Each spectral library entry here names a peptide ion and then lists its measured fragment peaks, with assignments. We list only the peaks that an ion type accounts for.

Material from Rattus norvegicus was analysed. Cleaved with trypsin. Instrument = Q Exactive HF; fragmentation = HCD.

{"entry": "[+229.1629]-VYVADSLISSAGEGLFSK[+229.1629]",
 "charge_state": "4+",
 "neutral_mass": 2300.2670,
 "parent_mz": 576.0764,
 "mz_array": [102.056, 120.081, 136.076, 187.071, 201.123, 230.172, 244.093, 305.693, 329.240, 376.276, 463.308, 492.301, 591.373, 610.379, 662.412, 723.466, 777.440, 780.487, 846.462, 864.469, 959.550, 966.547, 977.552, 1090.638],
 "intensity_array": [7, 80, 82, 10, 6, 25, 9, 7, 6, 100, 93, 9, 20, 64, 8, 6, 21, 20, 29, 36, 9, 7, 30, 9],
 "assignment": ["imm(E)", "imm(F)", "imm(Y)", "internal AD", "internal SL", "intact tag", "internal GEG", "y3²⁺", "b1", "y1", "y2", "b2", "b3", "y3", "b4", "y4", "b5", "y5", "b6-H2O", "b6", "b7-H2O", "y7", "b7", "b8"]}
Posterior probability: 99%

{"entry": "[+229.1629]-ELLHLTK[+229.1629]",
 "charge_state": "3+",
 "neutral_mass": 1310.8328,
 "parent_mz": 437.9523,
 "mz_array": [102.055, 110.072, 230.171, 361.723, 364.237, 376.276, 431.950, 477.325, 557.386, 585.381, 590.408, 722.443],
 "intensity_array": [8, 100, 23, 16, 5, 45, 4, 45, 5, 60, 26, 7],
 "assignment": ["imm(E)", "imm(H)", "intact tag", "b4²⁺", "y4²⁺", "y1", "p-H2O³⁺", "y2", "a3", "b3", "y3", "b4"]}
Posterior probability: 90%

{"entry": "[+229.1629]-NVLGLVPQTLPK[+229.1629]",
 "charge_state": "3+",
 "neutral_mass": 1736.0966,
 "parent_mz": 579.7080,
 "mz_array": [101.072, 198.124, 226.119, 230.171, 237.168, 309.156, 327.166, 344.214, 376.276, 443.283, 448.275, 456.790, 473.330, 556.366, 586.415, 613.388, 687.465, 698.480, 726.473, 797.545, 825.542, 912.576],
 "intensity_array": [3, 5, 26, 23, 8, 25, 16, 3, 48, 7, 3, 6, 100, 8, 8, 31, 16, 10, 51, 5, 45, 8],
 "assignment": ["imm(Q)", "internal PQ-CO", "internal PQ", "intact tag", "y2²⁺", "internal PQT-H2O", "internal PQT", "b1", "y1", "b2", "y6-NH3²⁺", "y6²⁺", "y2", "b3", "y3", "b4", "y4", "a5", "b5", "a6", "b6", "y6"]}
Posterior probability: 99%

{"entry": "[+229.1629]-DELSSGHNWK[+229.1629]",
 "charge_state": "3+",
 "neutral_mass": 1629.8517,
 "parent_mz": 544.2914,
 "mz_array": [102.055, 110.072, 230.171, 376.276, 478.238, 535.259, 538.617, 562.356, 676.401, 818.410],
 "intensity_array": [5, 100, 43, 28, 6, 8, 11, 15, 16, 17],
 "assignment": ["imm(E)", "imm(H)", "intact tag", "y1", "b7²⁺", "b8²⁺", "p-NH3³⁺", "y2", "y3", "b6"]}
Posterior probability: 98%

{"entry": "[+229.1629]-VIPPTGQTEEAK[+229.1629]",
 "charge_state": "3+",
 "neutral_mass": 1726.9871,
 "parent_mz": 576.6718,
 "mz_array": [101.072, 102.055, 230.170, 329.239, 376.276, 442.324, 447.314, 558.347, 705.400, 737.478, 794.497, 806.449],
 "intensity_array": [9, 27, 52, 17, 100, 74, 44, 11, 19, 13, 7, 12],
 "assignment": ["imm(Q)", "imm(E)", "intact tag", "b1", "y1", "b2", "y2", "y3-H2O", "y4", "b5", "b6", "y5"]}
Posterior probability: 99%